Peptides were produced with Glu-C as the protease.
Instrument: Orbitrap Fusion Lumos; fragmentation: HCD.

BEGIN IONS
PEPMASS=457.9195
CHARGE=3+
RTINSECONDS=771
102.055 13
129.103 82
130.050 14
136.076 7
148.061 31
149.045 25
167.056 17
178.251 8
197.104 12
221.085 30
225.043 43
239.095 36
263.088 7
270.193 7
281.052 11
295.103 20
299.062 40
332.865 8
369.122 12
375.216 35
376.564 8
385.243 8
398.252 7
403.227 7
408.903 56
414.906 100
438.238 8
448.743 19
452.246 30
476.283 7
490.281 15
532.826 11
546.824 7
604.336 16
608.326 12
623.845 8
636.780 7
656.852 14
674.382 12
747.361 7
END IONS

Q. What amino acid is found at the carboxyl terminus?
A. Glutamate (E)

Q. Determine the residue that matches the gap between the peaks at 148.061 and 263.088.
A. Gap of 115.027 observed, consistent with residue mass 115.027 for aspartate (D).

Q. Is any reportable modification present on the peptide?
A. No modification to report.

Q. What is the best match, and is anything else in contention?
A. RLQARQSRLDE
Match confidence: 99%

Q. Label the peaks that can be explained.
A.
102.055  immonium E
130.050  y1-H2O
148.061  y1
263.088  y2
270.193  b2
398.252  b3
452.246  precursor-NH3+++
490.281  b8-NH3++
546.824  b9-NH3++
604.336  b10-NH3++
608.326  y10++
747.361  y6

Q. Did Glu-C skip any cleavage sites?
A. There are none.